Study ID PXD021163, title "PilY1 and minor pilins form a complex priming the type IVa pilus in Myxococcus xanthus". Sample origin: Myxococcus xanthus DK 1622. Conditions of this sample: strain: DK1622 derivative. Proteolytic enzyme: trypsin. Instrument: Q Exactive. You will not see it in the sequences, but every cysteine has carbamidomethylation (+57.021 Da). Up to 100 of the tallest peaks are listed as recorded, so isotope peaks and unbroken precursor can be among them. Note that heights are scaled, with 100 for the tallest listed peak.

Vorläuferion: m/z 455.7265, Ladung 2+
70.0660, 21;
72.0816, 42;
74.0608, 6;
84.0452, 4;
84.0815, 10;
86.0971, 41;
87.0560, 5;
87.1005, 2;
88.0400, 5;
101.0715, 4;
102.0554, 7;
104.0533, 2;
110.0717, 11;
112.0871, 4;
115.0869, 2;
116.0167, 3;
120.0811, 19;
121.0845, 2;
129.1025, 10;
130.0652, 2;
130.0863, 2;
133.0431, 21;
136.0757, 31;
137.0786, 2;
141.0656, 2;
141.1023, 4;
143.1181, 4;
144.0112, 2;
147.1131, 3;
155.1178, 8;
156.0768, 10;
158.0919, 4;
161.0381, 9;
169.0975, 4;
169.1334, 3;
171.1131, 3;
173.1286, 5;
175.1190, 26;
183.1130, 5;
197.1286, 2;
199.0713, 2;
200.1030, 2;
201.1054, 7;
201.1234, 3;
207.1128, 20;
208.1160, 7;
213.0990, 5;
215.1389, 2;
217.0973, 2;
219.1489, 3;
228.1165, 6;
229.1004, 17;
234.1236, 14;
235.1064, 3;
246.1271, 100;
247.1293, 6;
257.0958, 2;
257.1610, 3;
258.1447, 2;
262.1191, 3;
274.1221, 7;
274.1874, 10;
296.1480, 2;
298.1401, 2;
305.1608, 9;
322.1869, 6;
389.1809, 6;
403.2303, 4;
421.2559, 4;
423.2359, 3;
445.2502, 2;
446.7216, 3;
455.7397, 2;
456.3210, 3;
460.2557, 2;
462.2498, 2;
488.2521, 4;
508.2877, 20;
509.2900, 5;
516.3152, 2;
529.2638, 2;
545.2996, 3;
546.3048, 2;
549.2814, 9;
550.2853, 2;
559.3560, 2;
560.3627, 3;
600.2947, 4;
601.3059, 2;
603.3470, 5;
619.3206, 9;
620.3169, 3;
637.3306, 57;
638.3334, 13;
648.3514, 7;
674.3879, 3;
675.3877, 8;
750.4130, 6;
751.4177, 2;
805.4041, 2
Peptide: CIESVFR
Estimated probability: 99%
Theoretical neutral mass: 909.4378 Da; Precursor error: +0.7 ppm; Matched intensity: 52%; Cleavages seen: 6 of 6; Organism: Myxococcus xanthus; Residues whose order the peaks leave open: none
Peak identities: 72.0816 (imm. V) | 84.0452 (imm. E-H2O) | 86.0971 (imm. L/I) | 87.1005 (imm. L/I 13C) | 102.0554 (imm. E) | 112.0871 (imm. R-NH3) | 120.0811 (imm. F) | 121.0845 (imm. F 13C) | 133.0431 (a1) | 158.0919 (y1-NH3) | 175.1190 (y1) | 246.1271 (a2) | 247.1293 (a2 13C) | 274.1221 (b2) | 305.1608 (y2-NH3) | 322.1869 (y2) | 421.2559 (y3) | 446.7216 (parent-H2O 2+) | 508.2877 (y4) | 509.2900 (y4 13C) | 619.3206 (y5-H2O) | 637.3306 (y5) | 638.3334 (y5 13C) | 750.4130 (y6) | 751.4177 (y6 13C)